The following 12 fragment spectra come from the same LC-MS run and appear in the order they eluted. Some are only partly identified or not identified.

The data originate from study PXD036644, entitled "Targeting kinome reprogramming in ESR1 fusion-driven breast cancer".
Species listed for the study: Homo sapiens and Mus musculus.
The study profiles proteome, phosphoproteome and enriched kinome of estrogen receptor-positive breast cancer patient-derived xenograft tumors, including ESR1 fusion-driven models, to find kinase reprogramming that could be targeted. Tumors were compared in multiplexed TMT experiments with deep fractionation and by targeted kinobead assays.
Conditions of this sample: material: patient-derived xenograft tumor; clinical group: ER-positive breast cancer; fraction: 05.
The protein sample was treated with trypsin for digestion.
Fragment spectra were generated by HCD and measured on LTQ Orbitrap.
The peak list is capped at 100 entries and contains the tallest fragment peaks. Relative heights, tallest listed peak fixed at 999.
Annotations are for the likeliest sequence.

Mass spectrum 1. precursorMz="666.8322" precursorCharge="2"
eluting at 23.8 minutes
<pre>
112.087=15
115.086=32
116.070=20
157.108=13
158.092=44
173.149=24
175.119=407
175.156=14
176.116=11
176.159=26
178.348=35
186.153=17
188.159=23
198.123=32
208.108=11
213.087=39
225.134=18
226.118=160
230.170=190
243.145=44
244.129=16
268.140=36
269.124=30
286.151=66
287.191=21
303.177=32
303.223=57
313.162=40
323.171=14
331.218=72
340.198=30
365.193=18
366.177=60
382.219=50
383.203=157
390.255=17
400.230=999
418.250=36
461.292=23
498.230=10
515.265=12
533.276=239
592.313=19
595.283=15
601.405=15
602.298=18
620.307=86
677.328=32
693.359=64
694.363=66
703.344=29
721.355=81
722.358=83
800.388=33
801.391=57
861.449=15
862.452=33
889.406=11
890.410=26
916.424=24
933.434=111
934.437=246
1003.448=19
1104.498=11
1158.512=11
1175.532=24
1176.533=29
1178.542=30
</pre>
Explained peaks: 175.119 y1, 303.177 y2, 400.230 y3, 800.388 y7, 331.218 b1, 418.250 b2, 533.276 b3, 620.307 b4, 721.355 b5, 933.434 b7, 157.108 y1-H2O, 158.092 y1-NH3, 286.151 y2-NH3, 382.219 y3-H2O, 383.203 y3-NH3, 498.230 y4-NH3, 595.283 y5-NH3, 602.298 b4-H2O, 703.344 b5-H2O, 303.223 a1, 390.255 a2, 592.313 a4, 693.359 a5, 198.123 internal PQ-CO, 213.087 internal PD, 226.118 internal PQ, 112.087 R-NH3 immonium, 230.170 cleaved tag
Candidate: [+229.1629]-TSDSTPDPQR (very high, 99%)

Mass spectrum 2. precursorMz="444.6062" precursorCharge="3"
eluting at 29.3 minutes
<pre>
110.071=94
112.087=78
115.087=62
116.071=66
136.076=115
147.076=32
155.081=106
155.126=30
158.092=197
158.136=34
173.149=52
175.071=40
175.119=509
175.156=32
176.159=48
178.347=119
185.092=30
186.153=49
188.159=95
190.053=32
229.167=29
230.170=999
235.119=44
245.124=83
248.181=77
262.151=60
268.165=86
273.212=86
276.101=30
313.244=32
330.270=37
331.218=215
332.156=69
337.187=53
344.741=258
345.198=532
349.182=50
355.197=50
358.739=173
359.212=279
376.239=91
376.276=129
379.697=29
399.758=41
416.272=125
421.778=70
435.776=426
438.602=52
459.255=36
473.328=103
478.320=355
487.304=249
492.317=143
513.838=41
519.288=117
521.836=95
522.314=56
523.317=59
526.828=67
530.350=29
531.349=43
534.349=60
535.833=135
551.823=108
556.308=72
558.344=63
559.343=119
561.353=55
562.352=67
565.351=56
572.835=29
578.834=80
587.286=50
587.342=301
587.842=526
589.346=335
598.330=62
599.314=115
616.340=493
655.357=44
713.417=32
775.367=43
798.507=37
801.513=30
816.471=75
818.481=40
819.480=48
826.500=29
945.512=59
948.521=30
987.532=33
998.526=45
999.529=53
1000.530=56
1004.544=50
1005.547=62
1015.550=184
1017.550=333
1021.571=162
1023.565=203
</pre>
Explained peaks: 175.119 y1, 262.151 y2, 349.182 y3, 519.288 y5, 616.340 y6, 487.304 y7++, 359.212 b1, 358.739 b2++, 435.776 b4++, 492.317 b5++, 535.833 b6++, 158.092 y1-NH3, 245.124 y2-NH3, 332.156 y3-NH3, 598.330 y6-H2O, 599.314 y6-NH3, 526.828 b6-H2O++, 331.218 a1, 438.602 p-H2O+++, 268.165 internal PGL, 355.197 internal PGLS, 112.087 R-NH3 immonium, 230.170 cleaved tag
Candidate: [+229.1629]-EK[+229.1629]PGLSSR (very high, 99%)

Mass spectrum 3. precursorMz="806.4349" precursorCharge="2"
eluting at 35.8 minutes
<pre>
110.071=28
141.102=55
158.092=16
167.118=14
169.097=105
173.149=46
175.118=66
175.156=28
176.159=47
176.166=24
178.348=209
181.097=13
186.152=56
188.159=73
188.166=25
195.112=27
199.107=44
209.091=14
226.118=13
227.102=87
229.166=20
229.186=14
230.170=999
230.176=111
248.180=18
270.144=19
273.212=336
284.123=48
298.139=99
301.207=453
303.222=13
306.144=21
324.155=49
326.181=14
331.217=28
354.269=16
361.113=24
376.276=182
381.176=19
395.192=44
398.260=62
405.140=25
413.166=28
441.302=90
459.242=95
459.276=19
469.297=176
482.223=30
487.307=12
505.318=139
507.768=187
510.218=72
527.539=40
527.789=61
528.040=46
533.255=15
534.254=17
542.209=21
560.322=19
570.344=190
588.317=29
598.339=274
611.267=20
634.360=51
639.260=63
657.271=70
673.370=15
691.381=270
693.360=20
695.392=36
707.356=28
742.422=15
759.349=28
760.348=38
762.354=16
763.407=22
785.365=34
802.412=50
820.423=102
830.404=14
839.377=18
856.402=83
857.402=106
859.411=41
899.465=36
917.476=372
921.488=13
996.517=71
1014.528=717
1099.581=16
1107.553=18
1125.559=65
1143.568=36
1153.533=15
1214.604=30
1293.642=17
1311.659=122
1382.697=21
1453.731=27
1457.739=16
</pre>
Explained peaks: 376.276 y1, 505.318 y2, 634.360 y3, 691.381 y4, 820.423 y5, 917.476 y6, 459.242 y6++, 1014.528 y7, 507.768 y7++, 1143.568 y8, 1214.604 y9, 1311.659 y10, 301.207 b1, 398.260 b2, 469.297 b3, 598.339 b4, 695.392 b5, 921.488 b7, 1107.553 b9, 487.307 y2-H2O, 673.370 y4-H2O, 802.412 y5-H2O, 899.465 y6-H2O, 996.517 y7-H2O, 1125.559 y8-H2O, 1293.642 y10-H2O, 273.212 a1, 441.302 a3, 570.344 a4, 141.102 internal PA-CO, 167.118 internal PP-CO, 169.097 internal PA, 195.112 internal PP, 199.107 internal EP-CO, 209.091 internal EP-H2O, 227.102 internal EP, 284.123 internal PEG, 298.139 internal PAE, 306.144 internal EPP-H2O, 324.155 internal EPP, 381.176 internal PPEG, 395.192 internal PAEP, 413.166 internal PEGE, 510.218 internal PPEGE, 542.209 internal PEGEE, 639.260 internal PPEGEE, 230.170 cleaved tag
Candidate: [+229.1629]-APAEPPEGEEK[+229.1629] (very high, 99%)

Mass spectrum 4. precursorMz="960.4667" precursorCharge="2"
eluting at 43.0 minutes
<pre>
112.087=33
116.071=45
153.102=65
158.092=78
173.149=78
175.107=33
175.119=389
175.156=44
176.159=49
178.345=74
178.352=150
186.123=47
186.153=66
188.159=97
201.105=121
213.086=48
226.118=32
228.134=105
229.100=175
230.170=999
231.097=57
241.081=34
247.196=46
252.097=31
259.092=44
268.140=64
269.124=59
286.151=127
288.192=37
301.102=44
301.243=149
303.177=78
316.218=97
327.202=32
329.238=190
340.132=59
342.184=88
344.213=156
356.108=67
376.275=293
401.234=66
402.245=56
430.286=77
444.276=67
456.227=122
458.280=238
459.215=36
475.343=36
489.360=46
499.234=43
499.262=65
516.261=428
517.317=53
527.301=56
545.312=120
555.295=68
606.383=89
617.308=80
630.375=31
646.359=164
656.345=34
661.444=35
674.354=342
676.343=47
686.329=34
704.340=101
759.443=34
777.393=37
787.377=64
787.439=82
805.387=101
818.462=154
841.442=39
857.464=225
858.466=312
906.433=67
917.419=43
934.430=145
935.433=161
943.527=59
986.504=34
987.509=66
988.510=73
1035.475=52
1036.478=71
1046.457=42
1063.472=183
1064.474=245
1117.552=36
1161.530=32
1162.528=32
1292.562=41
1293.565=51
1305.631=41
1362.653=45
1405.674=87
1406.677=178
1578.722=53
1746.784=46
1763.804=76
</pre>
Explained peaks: 175.119 y1, 303.177 y2, 402.245 y3, 857.464 y7, 986.504 y8, 344.213 b1, 401.234 b2, 516.261 b3, 617.308 b4, 704.340 b5, 805.387 b6, 934.430 b7, 1063.472 b8, 158.092 y1-NH3, 286.151 y2-NH3, 499.262 y4-NH3, 499.234 b3-NH3, 686.329 b5-H2O, 787.377 b6-H2O, 316.218 a1, 676.343 a5, 777.393 a6, 906.433 a7, 1035.475 a8, 327.202 internal LNV, 342.184 internal PML, 456.227 internal PMLN, 555.295 internal PMLNV, 112.087 R-NH3 immonium, 230.170 cleaved tag, 935.433 b7 iso1
Candidate: [+229.1629]-NGDTSTEEPMLNVQR (very high, 99%)

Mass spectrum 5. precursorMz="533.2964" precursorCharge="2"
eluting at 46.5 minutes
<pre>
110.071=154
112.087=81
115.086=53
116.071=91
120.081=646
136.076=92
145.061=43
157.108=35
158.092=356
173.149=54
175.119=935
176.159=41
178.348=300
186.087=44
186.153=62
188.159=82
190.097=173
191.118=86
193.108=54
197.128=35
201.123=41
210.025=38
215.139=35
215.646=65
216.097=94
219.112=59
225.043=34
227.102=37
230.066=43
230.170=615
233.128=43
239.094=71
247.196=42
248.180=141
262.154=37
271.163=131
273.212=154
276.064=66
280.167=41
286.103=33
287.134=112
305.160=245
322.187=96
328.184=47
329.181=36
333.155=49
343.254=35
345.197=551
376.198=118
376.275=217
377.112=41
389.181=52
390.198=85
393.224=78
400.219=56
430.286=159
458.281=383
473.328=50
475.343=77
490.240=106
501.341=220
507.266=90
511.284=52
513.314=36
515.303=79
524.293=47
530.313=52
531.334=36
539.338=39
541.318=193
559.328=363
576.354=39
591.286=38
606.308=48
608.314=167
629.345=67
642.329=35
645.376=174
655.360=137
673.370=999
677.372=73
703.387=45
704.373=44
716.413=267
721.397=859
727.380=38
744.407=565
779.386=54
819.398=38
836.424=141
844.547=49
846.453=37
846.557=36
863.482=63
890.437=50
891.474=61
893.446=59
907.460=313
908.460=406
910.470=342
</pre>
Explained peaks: 175.119 y1, 322.187 y2, 393.224 y3, 507.266 y4, 608.314 y5, 721.397 y6, 345.197 b1, 458.281 b2, 559.328 b3, 673.370 b4, 744.407 b5, 891.474 b6, 157.108 y1-H2O, 158.092 y1-NH3, 305.160 y2-NH3, 376.198 y3-NH3, 490.240 y4-NH3, 591.286 y5-NH3, 703.387 y6-H2O, 704.373 y6-NH3, 541.318 b3-H2O, 655.360 b4-H2O, 727.380 b5-NH3, 430.286 a2, 531.334 a3, 645.376 a4, 716.413 a5, 863.482 a6, 524.293 p-H2O++, 186.087 internal NA, 191.118 internal AF-CO, 197.128 internal IT-H2O, 215.139 internal IT, 216.097 internal TN, 219.112 internal AF, 287.134 internal TNA, 329.181 internal ITN, 333.155 internal NAF, 400.219 internal ITNA, 112.087 R-NH3 immonium, 120.081 F immonium, 230.170 cleaved tag
Candidate: [+229.1629]-DITNAFR (very high, 99%)

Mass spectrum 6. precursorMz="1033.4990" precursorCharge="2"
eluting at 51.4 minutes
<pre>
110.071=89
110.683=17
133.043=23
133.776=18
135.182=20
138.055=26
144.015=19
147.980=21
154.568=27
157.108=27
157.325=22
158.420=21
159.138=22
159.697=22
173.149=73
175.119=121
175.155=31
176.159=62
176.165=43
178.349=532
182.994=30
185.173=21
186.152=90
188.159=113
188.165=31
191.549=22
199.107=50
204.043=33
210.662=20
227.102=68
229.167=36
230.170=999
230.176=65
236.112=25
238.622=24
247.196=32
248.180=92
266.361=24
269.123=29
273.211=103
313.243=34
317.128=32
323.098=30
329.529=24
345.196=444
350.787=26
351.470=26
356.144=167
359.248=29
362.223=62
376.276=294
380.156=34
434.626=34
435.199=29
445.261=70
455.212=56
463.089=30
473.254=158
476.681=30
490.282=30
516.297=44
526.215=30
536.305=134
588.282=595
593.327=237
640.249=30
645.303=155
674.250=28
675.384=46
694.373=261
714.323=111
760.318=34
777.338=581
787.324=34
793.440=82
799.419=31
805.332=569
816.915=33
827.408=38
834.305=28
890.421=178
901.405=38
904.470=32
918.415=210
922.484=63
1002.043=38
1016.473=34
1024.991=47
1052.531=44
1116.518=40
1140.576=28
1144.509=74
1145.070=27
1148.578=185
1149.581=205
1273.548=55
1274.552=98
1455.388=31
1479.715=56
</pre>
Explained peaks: 376.276 y1, 536.305 y2, 593.327 y3, 694.373 y4, 793.440 y5, 922.484 y6, 1148.578 y8, 345.196 b1, 473.254 b2, 588.282 b3, 645.303 b4, 805.332 b5, 918.415 b6, 1144.509 b8, 1273.548 b9, 359.248 y1-NH3, 904.470 y6-H2O, 787.324 b5-H2O, 445.261 a2, 777.338 a5, 890.421 a6, 1116.518 a8, 1024.991 p-NH3++, 199.107 internal PE-CO, 227.102 internal PE, 356.144 internal PEE, 455.212 internal PEEV, 133.043 C(cam) immonium, 230.170 cleaved tag, 1149.581 y8 iso1
Candidate: [+229.1629]-DQDGC[+57.0215]LPEEVTGC[+57.0215]K[+229.1629] (very high, 99%)

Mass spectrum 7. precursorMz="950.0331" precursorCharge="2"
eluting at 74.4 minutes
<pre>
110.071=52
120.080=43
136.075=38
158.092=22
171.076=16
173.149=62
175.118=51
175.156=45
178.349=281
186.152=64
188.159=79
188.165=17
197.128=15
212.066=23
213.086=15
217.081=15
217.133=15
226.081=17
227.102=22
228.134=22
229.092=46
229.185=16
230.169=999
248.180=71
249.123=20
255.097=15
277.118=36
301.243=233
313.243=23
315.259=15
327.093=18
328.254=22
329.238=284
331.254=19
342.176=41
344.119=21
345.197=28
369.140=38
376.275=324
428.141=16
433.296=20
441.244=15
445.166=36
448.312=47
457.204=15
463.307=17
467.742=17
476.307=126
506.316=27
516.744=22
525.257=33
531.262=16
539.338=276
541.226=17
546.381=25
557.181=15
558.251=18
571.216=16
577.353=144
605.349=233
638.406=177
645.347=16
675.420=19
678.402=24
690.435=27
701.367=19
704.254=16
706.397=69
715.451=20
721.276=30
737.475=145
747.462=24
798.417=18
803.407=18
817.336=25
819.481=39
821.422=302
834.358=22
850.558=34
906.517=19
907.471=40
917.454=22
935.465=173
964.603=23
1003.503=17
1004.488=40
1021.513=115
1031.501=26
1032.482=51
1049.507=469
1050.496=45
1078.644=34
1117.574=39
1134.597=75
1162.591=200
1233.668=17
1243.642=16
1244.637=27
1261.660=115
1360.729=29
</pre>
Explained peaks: 376.275 y1, 539.338 y2, 638.406 y3, 737.475 y4, 850.558 y5, 964.603 y6, 1078.644 y7, 329.238 b1, 476.307 b2, 605.349 b3, 706.397 b4, 821.422 b5, 935.465 b6, 1049.507 b7, 1162.591 b8, 1261.660 b9, 1360.729 b10, 803.407 b5-H2O, 917.454 b6-H2O, 1031.501 b7-H2O, 1032.482 b7-NH3, 1243.642 b9-H2O, 1244.637 b9-NH3, 301.243 a1, 448.312 a2, 577.353 a3, 678.402 a4, 907.471 a6, 1021.513 a7, 1134.597 a8, 1233.668 a9, 217.081 internal TD, 228.134 internal NI, 229.092 internal NN, 249.123 internal FE-CO, 277.118 internal FE, 342.176 internal NNI, 344.119 internal DNN, 441.244 internal NNIV, 445.166 internal TDNN, 457.204 internal DNNI, 120.080 F immonium, 136.075 Y immonium, 230.169 cleaved tag
Candidate: [+229.1629]-VFETDNNIVVYK[+229.1629] (very high, 99%)

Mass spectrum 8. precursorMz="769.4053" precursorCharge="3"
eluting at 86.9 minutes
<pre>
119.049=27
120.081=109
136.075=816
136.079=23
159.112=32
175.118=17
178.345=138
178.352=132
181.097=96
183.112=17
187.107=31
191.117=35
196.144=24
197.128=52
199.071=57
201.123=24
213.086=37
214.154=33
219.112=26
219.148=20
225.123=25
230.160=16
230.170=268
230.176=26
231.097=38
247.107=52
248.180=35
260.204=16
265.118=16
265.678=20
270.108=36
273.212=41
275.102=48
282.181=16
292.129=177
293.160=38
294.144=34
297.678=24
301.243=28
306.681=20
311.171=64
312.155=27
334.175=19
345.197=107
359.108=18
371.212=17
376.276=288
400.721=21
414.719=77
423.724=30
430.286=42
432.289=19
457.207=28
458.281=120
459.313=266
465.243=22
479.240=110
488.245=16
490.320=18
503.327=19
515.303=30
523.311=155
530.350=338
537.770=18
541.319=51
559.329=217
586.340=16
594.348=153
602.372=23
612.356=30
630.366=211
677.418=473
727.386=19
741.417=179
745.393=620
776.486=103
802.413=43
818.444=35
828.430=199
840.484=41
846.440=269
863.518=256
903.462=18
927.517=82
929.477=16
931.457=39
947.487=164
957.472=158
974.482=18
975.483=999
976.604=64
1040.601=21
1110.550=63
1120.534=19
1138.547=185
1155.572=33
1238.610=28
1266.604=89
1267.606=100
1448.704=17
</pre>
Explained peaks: 376.276 y1, 523.311 y2, 594.348 y3, 297.678 y3++, 741.417 y4, 371.212 y4++, 840.484 y5, 927.517 y6, 1040.601 y7, 345.197 b1, 458.281 b2, 559.329 b3, 630.366 b4, 745.393 b5, 846.440 b6, 975.483 b7, 1138.547 b8, 1266.604 b9, 459.313 y2-CH4SO, 530.350 y3-CH4SO, 265.678 y3-CH4SO++, 677.418 y4-CH4SO, 776.486 y5-CH4SO, 863.518 y6-CH4SO, 976.604 y7-CH4SO, 541.319 b3-H2O, 612.356 b4-H2O, 727.386 b5-H2O, 828.430 b6-H2O, 957.472 b7-H2O, 1120.534 b8-H2O, 1448.704 b11-H2O, 430.286 a2, 602.372 a4, 818.444 a6, 947.487 a7, 1110.550 a8, 1238.610 a9, 159.112 internal SV-CO, 183.112 internal IS-H2O, 187.107 internal SV, 191.117 internal FA-CO, 201.123 internal IS, 213.086 internal TE-H2O, 219.112 internal FA, 231.097 internal TE, 292.129 internal YQ, 334.175 internal SVF, 120.081 F immonium, 136.075 Y immonium, 230.170 cleaved tag, 1267.606 b9 iso1
Candidate: [+229.1629]-DLTADTEYQISVFAM[+15.9949]K[+229.1629] (very high, 99%)

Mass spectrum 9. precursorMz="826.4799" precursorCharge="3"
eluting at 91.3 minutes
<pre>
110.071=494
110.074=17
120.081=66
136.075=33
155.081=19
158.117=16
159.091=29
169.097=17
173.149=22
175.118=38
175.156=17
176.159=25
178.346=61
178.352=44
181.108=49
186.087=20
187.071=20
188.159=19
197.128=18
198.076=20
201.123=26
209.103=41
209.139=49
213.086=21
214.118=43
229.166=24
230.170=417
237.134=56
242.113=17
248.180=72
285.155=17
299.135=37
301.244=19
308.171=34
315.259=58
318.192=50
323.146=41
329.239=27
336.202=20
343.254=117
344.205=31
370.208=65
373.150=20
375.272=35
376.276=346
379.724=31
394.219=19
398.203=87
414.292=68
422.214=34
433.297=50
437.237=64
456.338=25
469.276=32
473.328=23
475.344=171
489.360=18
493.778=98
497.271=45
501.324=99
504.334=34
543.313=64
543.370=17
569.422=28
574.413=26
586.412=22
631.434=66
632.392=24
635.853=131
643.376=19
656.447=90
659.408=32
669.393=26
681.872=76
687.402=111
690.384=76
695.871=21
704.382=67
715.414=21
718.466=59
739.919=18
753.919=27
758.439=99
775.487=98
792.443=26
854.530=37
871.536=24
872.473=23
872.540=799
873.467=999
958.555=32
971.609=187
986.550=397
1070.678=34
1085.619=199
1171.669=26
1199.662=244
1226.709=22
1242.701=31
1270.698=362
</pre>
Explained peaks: 376.276 y1, 475.344 y2, 574.413 y3, 631.434 y4, 718.466 y5, 775.487 y6, 872.540 y7, 971.609 y8, 1070.678 y9, 343.254 b1, 414.292 b2, 501.324 b3, 687.402 b4, 758.439 b5, 873.467 b6, 986.550 b7, 1085.619 b8, 1199.662 b9, 1270.698 b10, 704.382 b11++, 753.919 b12++, 854.530 y7-H2O, 669.393 b4-H2O, 695.871 b11-NH3++, 315.259 a1, 473.328 a3, 659.408 a4, 958.555 a7, 1171.669 a9, 1242.701 a10, 155.081 internal PG, 181.108 internal AH-CO, 186.087 internal NA, 187.071 internal AD, 197.128 internal VP, 209.103 internal AH, 209.139 internal HV-CO, 214.118 internal VN, 237.134 internal HV, 242.113 internal PGS, 285.155 internal VNA, 299.135 internal PGSG, 308.171 internal AHV, 323.146 internal NAH, 336.202 internal HVV, 373.150 internal WAD, 398.203 internal PGSGV, 422.214 internal VNAH, 497.271 internal PGSGVV, 110.071 H immonium, 159.091 W immonium, 230.170 cleaved tag
Candidate: [+229.1629]-IASWADLVNAHVVPGSGVVK[+229.1629] (moderate, 70%); [+229.1629]-IASWADIVNAHVVPGSGVVK[+229.1629] (very low, 25%)
The I/L forms fit the peaks equally well.

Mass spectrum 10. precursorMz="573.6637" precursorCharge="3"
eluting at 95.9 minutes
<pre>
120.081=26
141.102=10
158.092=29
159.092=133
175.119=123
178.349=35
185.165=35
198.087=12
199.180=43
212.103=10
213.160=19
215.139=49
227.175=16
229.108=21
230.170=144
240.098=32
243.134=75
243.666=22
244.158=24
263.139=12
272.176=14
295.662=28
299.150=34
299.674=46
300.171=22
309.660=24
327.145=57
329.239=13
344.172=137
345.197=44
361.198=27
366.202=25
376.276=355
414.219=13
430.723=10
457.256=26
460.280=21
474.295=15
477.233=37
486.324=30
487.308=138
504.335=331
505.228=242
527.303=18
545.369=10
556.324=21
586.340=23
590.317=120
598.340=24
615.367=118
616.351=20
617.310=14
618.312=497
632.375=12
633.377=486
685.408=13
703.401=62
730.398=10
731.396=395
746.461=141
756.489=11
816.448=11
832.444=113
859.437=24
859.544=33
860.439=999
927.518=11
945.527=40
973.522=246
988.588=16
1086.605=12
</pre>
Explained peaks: 376.276 y1, 504.335 y2, 633.377 y3, 746.461 y4, 859.544 y5, 988.588 y6, 345.197 b1, 505.228 b2, 618.312 b3, 731.396 b4, 860.439 b5, 973.522 b6, 1086.605 b7, 486.324 y2-H2O, 487.308 y2-NH3, 244.158 y2-NH3++, 615.367 y3-H2O, 616.351 y3-NH3, 477.233 a2, 590.317 a3, 703.401 a4, 832.444 a5, 945.527 a6, 199.180 internal LL-CO, 215.139 internal LE-CO, 227.175 internal LL, 243.134 internal LE, 230.170 cleaved tag
Candidate: [+229.1629]-DC[+57.0215]LLELIEQK[+229.1629] (very high, 99%)

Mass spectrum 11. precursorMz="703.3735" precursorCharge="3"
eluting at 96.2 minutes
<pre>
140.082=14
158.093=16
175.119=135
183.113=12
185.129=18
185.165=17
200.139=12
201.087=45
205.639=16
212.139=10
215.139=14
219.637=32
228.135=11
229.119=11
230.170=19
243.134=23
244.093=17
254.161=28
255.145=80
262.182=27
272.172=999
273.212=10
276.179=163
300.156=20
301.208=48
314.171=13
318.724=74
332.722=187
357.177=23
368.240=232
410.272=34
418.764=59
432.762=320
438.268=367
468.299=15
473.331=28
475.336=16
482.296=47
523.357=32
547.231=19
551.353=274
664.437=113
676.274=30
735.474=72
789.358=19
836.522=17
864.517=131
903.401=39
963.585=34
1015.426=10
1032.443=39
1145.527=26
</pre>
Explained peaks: 175.119 y1, 272.172 y2, 547.231 y4, 676.274 y5, 789.358 y6, 903.401 y7, 1032.443 y8, 1145.527 y9, 301.208 b1, 438.268 b2, 219.637 b2++, 551.353 b3, 276.179 b3++, 664.437 b4, 332.722 b4++, 735.474 b5, 368.240 b5++, 864.517 b6, 432.762 b6++, 963.585 b7, 482.296 b7++, 158.093 y1-NH3, 254.161 y2-H2O, 255.145 y2-NH3, 1015.426 y8-NH3, 273.212 a1, 410.272 a2, 523.357 a3, 836.522 a6, 185.129 internal LA, 200.139 internal NL-CO, 201.087 internal AE, 215.139 internal IE-CO, 228.135 internal NL, 229.119 internal EV, 243.134 internal IE, 244.093 internal EN, 300.156 internal AEV, 314.171 internal LAE, 357.177 internal IEN, 230.170 cleaved tag
Candidate: [+229.1629]-AHLLAEVIENLEC[+57.0215]DPR (very high, 99%)

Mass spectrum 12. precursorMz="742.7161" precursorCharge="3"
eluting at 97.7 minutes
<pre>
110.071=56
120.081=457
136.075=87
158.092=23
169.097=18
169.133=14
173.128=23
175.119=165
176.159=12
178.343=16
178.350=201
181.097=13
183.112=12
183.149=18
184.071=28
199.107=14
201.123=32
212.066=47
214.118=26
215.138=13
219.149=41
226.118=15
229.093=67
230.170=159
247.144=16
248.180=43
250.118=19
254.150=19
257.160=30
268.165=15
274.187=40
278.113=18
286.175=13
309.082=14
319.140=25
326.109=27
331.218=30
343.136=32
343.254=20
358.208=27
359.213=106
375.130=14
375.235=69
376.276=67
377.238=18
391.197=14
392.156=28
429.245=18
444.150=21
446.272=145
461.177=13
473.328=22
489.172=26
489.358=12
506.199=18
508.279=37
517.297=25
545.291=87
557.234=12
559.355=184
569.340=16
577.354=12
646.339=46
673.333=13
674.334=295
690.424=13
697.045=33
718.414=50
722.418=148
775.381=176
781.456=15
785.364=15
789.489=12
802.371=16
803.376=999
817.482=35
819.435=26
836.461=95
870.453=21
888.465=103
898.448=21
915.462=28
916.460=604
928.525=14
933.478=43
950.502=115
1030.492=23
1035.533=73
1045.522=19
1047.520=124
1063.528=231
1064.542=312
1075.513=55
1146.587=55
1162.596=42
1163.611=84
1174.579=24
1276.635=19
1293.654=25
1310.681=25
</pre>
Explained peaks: 175.119 y1, 274.187 y2, 375.235 y3, 446.272 y4, 559.355 y5, 722.418 y6, 836.461 y7, 950.502 y8, 1064.542 y9, 1163.611 y10, 1310.681 y11, 359.213 b1, 545.291 b2, 674.334 b3, 803.376 b4, 916.460 b5, 1063.528 b6, 1162.596 b7, 1276.635 b8, 158.092 y1-NH3, 257.160 y2-NH3, 358.208 y3-NH3, 429.245 y4-NH3, 819.435 y7-NH3, 933.478 y8-NH3, 1047.520 y9-NH3, 1146.587 y10-NH3, 1293.654 y11-NH3, 785.364 b4-H2O, 898.448 b5-H2O, 1045.522 b6-H2O, 331.218 a1, 517.297 a2, 646.339 a3, 775.381 a4, 888.465 a5, 1035.533 a6, 173.128 internal TV-CO, 183.112 internal TV-H2O, 201.123 internal TV, 214.118 internal VN, 219.149 internal FV-CO, 229.093 internal NN, 247.144 internal FV, 250.118 internal NY-CO, 268.165 internal LAT-H2O, 278.113 internal NY, 286.175 internal LAT, 343.136 internal NNN, 391.197 internal NYL, 392.156 internal NNY, 506.199 internal NNNY, 120.081 F immonium, 136.075 Y immonium, 230.170 cleaved tag
Candidate: [+229.1629]-EWEELFVNNNYLATVR (very high, 99%)